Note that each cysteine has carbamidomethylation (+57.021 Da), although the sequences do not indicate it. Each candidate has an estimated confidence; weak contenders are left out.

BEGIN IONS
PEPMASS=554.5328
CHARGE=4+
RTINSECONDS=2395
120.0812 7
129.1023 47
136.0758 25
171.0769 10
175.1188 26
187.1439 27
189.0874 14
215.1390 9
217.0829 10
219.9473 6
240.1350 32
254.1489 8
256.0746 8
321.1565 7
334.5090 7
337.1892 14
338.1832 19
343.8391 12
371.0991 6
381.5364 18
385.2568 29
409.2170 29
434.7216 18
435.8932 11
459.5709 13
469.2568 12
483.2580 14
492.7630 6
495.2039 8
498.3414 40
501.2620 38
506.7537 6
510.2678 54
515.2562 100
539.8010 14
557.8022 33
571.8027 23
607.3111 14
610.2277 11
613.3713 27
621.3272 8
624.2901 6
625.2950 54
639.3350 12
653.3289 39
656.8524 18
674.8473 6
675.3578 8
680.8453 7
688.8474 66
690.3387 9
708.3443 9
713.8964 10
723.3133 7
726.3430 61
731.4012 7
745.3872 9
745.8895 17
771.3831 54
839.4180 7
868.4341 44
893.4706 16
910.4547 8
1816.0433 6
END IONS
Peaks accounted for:
ion	m/z
y1	175.1188
y2	338.1832
y3	409.2170
y4	510.2678
y5	625.2950
y6	726.3430
y7	839.4180
y8	910.4547
b8^2	515.2562
b8^3	343.8391
b9^2	571.8027
b9^3	381.5364
b10^2	653.3289
b10^3	435.8932
b11^2	688.8474
b11^3	459.5709
b12^2	745.3872
y2-NH3	321.1565
IT-CO internal	187.1439
TD-CO internal	189.0874
IT internal	215.1390
TD internal	217.0829
imm(Y)	136.0758
Hits: {"KRHEM[+15.9949]PPHIYAITDTAYR": "99%"}
PTMs: oxidation on M5
Molecular formula: C98H151N29O28S
Theoretical neutral mass: 2214.1004 Da
Precursor error: +0.8 ppm
Matched intensity: 49%
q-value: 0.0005
Order taken from the database: K1-H8

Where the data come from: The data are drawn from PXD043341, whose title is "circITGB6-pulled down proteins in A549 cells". Source species: Homo sapiens. Sample details: strain: A549; material: cell lysate pull-down eluate. The digest was prepared with trypsin. These are HCD spectra acquired on Q Exactive.